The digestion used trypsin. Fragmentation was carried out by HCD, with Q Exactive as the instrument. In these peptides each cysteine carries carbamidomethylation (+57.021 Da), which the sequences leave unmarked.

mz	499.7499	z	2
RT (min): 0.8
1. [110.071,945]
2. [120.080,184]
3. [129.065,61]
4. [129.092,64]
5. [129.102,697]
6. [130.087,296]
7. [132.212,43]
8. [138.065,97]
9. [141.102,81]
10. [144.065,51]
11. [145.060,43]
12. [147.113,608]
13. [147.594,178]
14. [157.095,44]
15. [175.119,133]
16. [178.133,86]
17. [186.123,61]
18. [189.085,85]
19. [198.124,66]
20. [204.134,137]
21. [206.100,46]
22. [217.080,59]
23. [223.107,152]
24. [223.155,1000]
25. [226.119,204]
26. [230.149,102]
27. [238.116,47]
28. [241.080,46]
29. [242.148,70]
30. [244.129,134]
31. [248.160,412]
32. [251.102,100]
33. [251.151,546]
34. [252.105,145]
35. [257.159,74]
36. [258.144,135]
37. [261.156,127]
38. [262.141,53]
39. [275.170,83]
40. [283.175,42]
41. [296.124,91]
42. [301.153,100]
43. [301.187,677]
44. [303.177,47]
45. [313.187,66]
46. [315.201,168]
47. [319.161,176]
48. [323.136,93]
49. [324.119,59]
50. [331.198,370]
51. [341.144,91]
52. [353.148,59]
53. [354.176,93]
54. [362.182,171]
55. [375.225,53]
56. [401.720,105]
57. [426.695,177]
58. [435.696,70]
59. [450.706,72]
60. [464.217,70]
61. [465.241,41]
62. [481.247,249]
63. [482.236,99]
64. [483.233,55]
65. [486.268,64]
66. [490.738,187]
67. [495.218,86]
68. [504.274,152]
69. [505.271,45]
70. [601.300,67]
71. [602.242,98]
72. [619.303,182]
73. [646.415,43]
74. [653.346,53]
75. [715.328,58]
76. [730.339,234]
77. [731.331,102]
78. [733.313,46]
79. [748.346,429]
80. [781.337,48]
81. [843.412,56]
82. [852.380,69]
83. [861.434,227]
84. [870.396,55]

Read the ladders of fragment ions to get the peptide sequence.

The uncharged mass of the precursor at m/z 499.7499 (2+) is 997.485 Da.

Series: y; read from: C-terminus; start: water plus a proton (19.018):
y1 147.113: +128.095 = K
y2 262.141: +115.028 = D
y3 319.161: +57.020 = G
y5 504.274: +185.113 = possibly G + K (order not shown)
y6 619.303: +115.029 = tentatively D
y7 748.346: +129.043 = E
y8 861.434: +113.088 = L/I
MH+ exceeds the last y ion by 137.06, corresponding to H

b series, reading in from the N-terminus, initial value a proton (1.007):
b2 251.151: +250.144 = possibly H + L/I (order not shown)
b4 495.218: +244.067 = possibly D + E (order not shown)
b 852.380: +357.162 = an unread stretch
Beyond the last b ion, up to the whole peptide (MH+, less water): 128.10 = K

Putting the steps together: HLE[115.029][185.113]GDK. This is not a full sequence. Any L could be I.

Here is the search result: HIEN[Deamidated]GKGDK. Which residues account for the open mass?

Gap 115.029 -> N[Deamidated] (115.027)
Gap 185.113 -> GK (185.116)
Whole peptide: calculated 997.483 Da, measured 997.485.

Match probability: 99%
Identified fragments:
  110.07 imm H
  129.10 y1-18
  130.09 y1-17
  147.11 y1
  186.12 int GK
  223.16 a2
  244.13 y2-18
  251.15 b2
  262.14 y2
  301.15 y3-18
  319.16 y3
  362.18 b3-18
  426.70 b8^2
  486.27 y5-18
  490.74 precursor-18^2
  495.22 b4
  504.27 y5
  601.30 y6-18
  619.30 y6
  730.34 y7-18
  731.33 y7-17
  748.35 y7
  843.41 y8-18
  852.38 b8
  861.43 y8